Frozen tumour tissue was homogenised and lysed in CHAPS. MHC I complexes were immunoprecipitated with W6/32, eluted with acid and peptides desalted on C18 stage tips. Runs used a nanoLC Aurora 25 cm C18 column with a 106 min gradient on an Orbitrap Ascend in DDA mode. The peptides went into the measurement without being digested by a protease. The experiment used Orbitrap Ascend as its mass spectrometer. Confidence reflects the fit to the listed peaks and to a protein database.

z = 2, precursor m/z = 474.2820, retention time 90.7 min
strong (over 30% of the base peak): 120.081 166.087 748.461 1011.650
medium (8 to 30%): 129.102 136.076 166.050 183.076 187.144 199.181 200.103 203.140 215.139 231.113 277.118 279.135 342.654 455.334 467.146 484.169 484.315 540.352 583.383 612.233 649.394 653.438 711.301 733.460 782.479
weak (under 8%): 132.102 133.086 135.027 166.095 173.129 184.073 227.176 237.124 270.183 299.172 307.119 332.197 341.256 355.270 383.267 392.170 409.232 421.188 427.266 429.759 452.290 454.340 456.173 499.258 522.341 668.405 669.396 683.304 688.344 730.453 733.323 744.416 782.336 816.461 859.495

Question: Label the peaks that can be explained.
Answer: imm F (120.08) | y1+ (166.09) | b2-NH3+ (183.08) | int LL-CO (199.18) | b2+ (200.10) | int LL (227.18) | y2-H2O+ (277.12) | b3+ (299.17) | int VKL (341.26) | int KLL (355.27) | b4+ (427.27) | y7-H2O++ (429.76) | int VKLL (454.34) | int KLLE (484.32) | b5-H2O+ (522.34) | b5+ (540.35) | y5+ (649.39) | b6+ (653.44) | y6-H2O+ (730.45) | y6+ (748.46) | b7+ (782.48) | y7-NH3+ (859.50)

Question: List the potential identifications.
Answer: {"AQVKLLEF": 0.99}

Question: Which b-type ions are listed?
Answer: b2, b3, b4, b5, b6 and b7.

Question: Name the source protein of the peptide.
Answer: Dual E2 ubiquitin-conjugating enzyme/E3 ubiquitin-protein ligase BIRC6 (BIRC6, Q9NR09), residues 2835 to 2842.

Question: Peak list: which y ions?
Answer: y1, y5 and y6.

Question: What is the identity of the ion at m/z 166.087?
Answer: The peak at m/z 166.087 is y1+: the last residue (F), charge 1+.